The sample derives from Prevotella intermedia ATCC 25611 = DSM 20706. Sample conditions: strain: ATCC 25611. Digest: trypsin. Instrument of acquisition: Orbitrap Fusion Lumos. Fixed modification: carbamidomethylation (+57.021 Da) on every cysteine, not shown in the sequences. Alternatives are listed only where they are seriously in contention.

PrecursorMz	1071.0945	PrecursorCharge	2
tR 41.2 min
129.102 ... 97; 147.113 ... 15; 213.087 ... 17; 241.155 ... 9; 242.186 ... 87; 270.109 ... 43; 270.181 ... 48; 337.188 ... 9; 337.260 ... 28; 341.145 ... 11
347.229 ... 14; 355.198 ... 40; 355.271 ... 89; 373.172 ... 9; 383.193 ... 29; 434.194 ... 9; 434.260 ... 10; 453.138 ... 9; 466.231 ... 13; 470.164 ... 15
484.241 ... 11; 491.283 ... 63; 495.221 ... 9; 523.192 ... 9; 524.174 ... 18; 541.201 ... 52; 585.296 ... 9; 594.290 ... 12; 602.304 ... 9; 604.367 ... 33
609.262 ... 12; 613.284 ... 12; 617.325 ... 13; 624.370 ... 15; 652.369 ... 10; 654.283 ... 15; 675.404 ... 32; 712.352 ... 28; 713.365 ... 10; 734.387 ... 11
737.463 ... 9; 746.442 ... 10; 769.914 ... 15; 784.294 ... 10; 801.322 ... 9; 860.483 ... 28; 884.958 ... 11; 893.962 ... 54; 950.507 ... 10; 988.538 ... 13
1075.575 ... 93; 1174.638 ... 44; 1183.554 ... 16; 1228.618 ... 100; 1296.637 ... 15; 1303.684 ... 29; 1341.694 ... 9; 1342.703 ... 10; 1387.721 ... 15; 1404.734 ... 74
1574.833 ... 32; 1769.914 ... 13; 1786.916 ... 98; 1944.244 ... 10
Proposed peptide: LKIPDGITEVSQNAAIGSSIK 0.99
Elemental formula: C93H161N25O32; Calculated mass: 2140.1739 Da; Precursor error: +0.2 ppm; Matched intensity: 64%; Cleavages seen: 17 of 20; Measured neutral mass: 2140.174 Da; Stretches of unproven order: L1-K2, P4-D5, S19-I20
Fragment matches: y1 147.113 | y3 347.229 | y4 434.260 | y5 491.283 | y6 604.367 | y7 675.404 | y8 746.442 | y9 860.483 | y10 988.538 | y11 1075.575 | y12 1174.638 | y13 1303.684 | y14 1404.734 | y16 1574.833 | y18 1786.916 | y18^2 893.962 | y19^2 950.507 | b2 242.186 | b3 355.271 | b6 624.370 | b7 737.463 | y1-18 129.102 | y18-18^2 884.958 | b3-18 337.260 | internal PD 213.087 | internal PDG 270.109 | internal IPDG 383.193 | internal PDGIT 484.241 | internal PDGITE 613.284